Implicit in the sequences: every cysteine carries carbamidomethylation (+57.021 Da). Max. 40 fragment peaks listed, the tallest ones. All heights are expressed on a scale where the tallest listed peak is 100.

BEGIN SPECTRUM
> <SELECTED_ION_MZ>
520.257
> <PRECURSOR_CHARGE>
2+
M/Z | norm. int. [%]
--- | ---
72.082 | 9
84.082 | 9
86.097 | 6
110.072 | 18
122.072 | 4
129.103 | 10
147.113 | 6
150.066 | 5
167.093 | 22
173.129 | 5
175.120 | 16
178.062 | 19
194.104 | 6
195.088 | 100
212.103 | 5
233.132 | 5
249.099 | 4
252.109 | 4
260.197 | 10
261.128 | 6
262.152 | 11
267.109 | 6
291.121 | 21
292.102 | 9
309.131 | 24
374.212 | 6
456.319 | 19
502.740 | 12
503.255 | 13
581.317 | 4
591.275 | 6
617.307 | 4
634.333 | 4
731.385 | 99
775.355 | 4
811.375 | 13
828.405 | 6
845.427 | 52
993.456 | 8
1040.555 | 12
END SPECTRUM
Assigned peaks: 175.120 is y1 +R | 634.333 is y5 | 731.385 is y6 +P | 845.427 is y7 +N | 195.088 is b2 +GH | 309.131 is b3 +N | 617.307 is y5-NH3 | 828.405 is y7-NH3 | 291.121 is b3-H2O | 292.102 is b3-NH3 | 167.093 is a2 | 212.103 is internal NP | 252.109 is internal HN | 110.072 is imm(H)
Putative peptide: GHNPNPTFR
Estimated probability: 0.99
Modified residues: none; Explained intensity: 64%; Cleavages seen: 4 of 8; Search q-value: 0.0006; Protein: Murein DD-endopeptidase MepH (mepH, A0ABY3Z6I6); Residues: 121-129; Species: Streptomyces rimosus; Residues the ladder does not order: G1-H2, N5-F8

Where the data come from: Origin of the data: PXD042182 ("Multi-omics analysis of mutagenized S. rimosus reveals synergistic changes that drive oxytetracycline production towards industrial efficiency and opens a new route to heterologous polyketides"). Origin (species): Streptomyces rimosus subsp. rimosus. Conditions of this sample: material: cells. Enzymatic digestion was performed using trypsin. The peptides were measured on Q Exactive HF. The peak lists were processed by MaxQuant, which moves fragments of known charge to their 1+ m/z.